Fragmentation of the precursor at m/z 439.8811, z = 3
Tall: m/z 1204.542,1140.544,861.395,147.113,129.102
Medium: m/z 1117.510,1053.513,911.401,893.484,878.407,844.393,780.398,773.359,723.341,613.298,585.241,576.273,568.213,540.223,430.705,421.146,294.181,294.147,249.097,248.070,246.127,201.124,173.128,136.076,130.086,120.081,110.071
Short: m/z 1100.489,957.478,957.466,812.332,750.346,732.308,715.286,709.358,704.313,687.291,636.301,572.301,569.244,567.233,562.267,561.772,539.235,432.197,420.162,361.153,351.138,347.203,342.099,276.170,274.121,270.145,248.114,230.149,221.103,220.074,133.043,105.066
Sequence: LSC[+57.0215]IAHNEVM[+15.9949]K 99%
Modified residues: carbamidomethylation on C3 and oxidation on M10; Calculated monoisotopic mass: 1316.6217 Da; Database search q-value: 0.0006
Ion assignments:
imm. H: 110.071
y1-H2O: 129.102
y1-NH3: 130.086
imm. C(cam): 133.043
y1: 147.113
a2: 173.128
b2: 201.124
y2-CH4SO: 230.149
y2: 294.147
b3: 361.153
y5-CH4SO: 572.301
y5: 636.301
y6-CH4SO: 709.358
y6: 773.359
y7-CH4SO: 780.398
y7: 844.393
y8-CH4SO: 893.484
y8: 957.478
y9-CH4SO: 1053.513
y9-NH3: 1100.489
y9: 1117.510
y10-CH4SO: 1140.544
y10: 1204.542

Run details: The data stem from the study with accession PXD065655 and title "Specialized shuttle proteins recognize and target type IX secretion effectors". This one is from Flavobacterium johnsoniae. The sample: strain: CJ1827 (streptomycin-resistant derivative of ATCC 17061); material: cell lysate; medium: Casitone Yeast Extract (CYE); extract: anti-GFP co-immunoprecipitation after DSSO cross-linking. For digestion, trypsin was used. The experiment used Q Exactive Plus as its mass spectrometer. Charge deconvolution was applied to those fragments whose charge was readable.